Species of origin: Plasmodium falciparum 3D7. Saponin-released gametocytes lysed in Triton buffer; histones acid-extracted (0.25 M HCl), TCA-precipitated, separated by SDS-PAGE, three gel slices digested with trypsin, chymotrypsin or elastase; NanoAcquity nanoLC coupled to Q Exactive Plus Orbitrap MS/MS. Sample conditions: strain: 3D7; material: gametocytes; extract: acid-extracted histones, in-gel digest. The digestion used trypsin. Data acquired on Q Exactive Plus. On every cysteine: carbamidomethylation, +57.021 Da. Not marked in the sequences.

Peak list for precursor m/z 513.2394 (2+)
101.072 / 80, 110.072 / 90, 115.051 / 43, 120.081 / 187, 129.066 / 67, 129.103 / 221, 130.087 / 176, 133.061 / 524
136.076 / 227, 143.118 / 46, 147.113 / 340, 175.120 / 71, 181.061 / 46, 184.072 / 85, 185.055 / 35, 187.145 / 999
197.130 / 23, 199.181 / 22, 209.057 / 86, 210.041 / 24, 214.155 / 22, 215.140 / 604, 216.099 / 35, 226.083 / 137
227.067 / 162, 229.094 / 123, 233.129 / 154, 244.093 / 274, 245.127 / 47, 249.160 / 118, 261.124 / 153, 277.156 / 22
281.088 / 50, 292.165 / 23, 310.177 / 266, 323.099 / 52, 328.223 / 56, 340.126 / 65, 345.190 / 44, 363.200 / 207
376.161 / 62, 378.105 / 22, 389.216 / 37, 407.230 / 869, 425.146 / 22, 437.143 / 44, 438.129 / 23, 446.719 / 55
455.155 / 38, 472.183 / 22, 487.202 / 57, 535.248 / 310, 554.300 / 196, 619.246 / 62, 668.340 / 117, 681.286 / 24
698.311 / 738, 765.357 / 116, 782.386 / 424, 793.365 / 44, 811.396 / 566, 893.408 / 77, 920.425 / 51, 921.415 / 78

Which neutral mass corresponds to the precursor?
1024.464 Da, i.e. (m/z − 1.00728) × 2.

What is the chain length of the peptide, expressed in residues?
Residue count: 8.

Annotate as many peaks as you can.
  147.113 y1
  310.177 y2
  407.230 y3
  554.300 y4
  668.340 y5
  782.386 y6
  244.093 b2
  472.183 b4
  619.246 b5
  129.103 y1-H2O
  130.087 y1-NH3
  292.165 y2-H2O
  765.357 y6-NH3
  226.083 b2-H2O
  227.067 b2-NH3
  340.126 b3-H2O
  455.155 b4-NH3
  216.099 a2
  376.161 int. NNF
  101.072 imm Q
  120.081 imm F
  136.076 imm Y

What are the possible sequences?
{"DQNNFPYK": "99%"}

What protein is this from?
Osmiophilic body protein G377 (PF3D7_1250100, Q8I4T3), residues 1994 to 2001.

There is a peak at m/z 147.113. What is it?
The ion observed at m/z 147.113 is y1. It represents the last residue (K), charge 1+.

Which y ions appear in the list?
y1, y2, y3, y4, y5 and y6.